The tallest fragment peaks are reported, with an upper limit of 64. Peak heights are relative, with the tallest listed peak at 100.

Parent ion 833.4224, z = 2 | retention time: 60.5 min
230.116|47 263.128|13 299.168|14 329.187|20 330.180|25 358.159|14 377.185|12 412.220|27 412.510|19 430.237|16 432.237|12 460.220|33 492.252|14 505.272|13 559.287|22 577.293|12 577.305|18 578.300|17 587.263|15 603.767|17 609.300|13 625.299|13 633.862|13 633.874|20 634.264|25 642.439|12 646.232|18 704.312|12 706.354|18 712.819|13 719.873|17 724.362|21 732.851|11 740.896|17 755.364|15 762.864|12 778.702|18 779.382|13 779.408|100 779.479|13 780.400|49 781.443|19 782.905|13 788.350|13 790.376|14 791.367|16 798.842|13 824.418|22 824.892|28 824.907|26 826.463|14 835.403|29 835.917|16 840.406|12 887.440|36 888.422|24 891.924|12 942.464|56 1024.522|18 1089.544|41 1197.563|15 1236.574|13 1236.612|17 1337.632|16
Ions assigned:
* 779.408 = y(7)
* 942.464 = y(8) +Y
* 1089.544 = y(9) +F
* 1236.612 = y(10) +F
* 1337.632 = y(11) +T
* 782.905 = y(13) 2+ +QV
* 230.116 = b(2) +TQ
* 329.187 = b(3) +V
* 430.237 = b(4) +T
* 577.293 = b(5) +F
* 724.362 = b(6) +F
* 887.440 = b(7) +Y
* 577.305 = y(5)-H2O
* 578.300 = y(5)-NH3
* 412.220 = b(4)-H2O
* 559.287 = b(5)-H2O
* 706.354 = b(6)-H2O
* 824.418 = p-H2O 2+
* 824.907 = p-NH3 2+
Match: TQVTFFYPSGLSYR
Conf.: 99%
Alternative assignments: nothing close
Modified residues: none; Molecular formula: C79H112N18O22; Monoisotopic mass: 1664.8199 Da; Intensity explained: 42%; Backbone bonds with an ion: 7 of 13; Protein match: Integrin subunit alpha M (ITGAM, A0AAA9TSI5); Location: 816-829; Organism: Bos taurus; Stretches of unproven order: P8-R14

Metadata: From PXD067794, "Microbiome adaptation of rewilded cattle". Sample: Bos taurus. The study examines the gut microbiome of a herd of rewilded cattle foraging on forest plants, grasses and seaweeds, using metagenomics, metaproteomics and plant DNA sequencing. Faecal samples from one collection period were analysed by metaproteomics to see which forages are digested and how microbial functions look. Conditions of this sample: material: feces; setting: rewilded free-ranging herd, forest and coastal foraging; extract: microbial cell protein, in-gel tryptic digest. The sample was digested using trypsin. These spectra were measured on timsTOF Pro.